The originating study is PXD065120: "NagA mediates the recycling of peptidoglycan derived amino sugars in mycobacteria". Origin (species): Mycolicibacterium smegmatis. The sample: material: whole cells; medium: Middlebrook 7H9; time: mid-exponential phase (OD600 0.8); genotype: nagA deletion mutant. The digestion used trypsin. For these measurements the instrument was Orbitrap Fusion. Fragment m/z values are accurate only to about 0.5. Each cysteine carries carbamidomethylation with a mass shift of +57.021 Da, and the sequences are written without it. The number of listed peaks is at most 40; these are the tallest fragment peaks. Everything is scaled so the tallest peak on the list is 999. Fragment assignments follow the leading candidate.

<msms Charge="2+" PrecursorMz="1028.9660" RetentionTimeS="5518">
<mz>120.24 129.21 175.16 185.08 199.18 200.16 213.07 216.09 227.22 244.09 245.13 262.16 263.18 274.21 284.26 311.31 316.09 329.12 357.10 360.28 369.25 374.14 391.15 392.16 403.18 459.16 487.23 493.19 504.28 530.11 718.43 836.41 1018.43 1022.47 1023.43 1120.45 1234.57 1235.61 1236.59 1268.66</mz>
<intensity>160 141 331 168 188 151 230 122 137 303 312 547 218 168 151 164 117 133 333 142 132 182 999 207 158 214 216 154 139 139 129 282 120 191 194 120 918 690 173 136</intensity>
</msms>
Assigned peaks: y1 +R = 175.16, y3 +LD = 403.18, y7 = 836.41, y9 +AD = 1022.47, y11 +PD = 1234.57, b2 +FN = 262.16, b3 +E = 391.15, b4 +L = 504.28, y10-NH3 = 1120.45, b2-H2O = 244.09, b2-NH3 = 245.13, b3-NH3 = 374.14, b4-NH3 = 487.23, b9-NH3 = 1018.43, b3 iso1 = 392.16, y11 iso1 = 1235.61
Best hit: FNELFGDPDADYQAALDR
ID confidence: 90%
Alternatives: none
Modified residues: none; Precursor mass error: +0.0 ppm; Backbone bonds with an ion: 8 of 17; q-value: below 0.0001; Source protein: Zinc-ribbon domain-containing protein (MSMEI_2944, I7FL11); Species: Mycolicibacterium smegmatis; Observed mass: 2055.917 Da; Stretches of unproven order: F1-N2, F5-D7, P8-D9, A10-D11, Y12-A15, L16-D17